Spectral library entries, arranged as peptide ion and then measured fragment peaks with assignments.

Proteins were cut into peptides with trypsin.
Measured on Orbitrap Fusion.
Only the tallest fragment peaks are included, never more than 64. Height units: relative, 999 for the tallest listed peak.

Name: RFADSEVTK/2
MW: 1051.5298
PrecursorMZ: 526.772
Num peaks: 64
129.092 55
129.101 705 y1-H2O
130.085 228 y1-NH3
136.075 254
147.112 573 y1
157.108 61
173.424 86
175.118 138
213.123 54
230.149 190 y2-H2O
235.143 354
240.135 50
248.159 706 y2
263.138 126
292.163 54
303.212 58
315.202 492
347.228 161 y3
386.212 46
394.713 48
395.218 78
414.197 93
420.727 103
450.575 94
453.718 188 b8²⁺
456.579 528
456.914 57
473.221 49
476.249 94
476.749 403
490.241 455 b4
497.246 69
504.753 65
509.266 81
517.766 269 parent-H2O²⁺
518.263 367 parent-NH3²⁺
520.594 215
520.923 201
521.256 181
544.355 69
563.302 314 y5
564.297 79
577.273 100 b5
607.776 57
642.356 67
659.380 123
660.386 141
678.324 114 y6
706.314 999 b6
759.380 45
764.324 48
777.385 197 a7
788.423 251
789.426 419
805.382 759 b7
862.400 93
878.433 113 y8-H2O
888.419 161 b8-H2O
896.442 62 y8
897.448 64 y8 M+1
906.430 324 b8
924.439 67
951.495 56
952.489 135
Match confidence: confident, 99%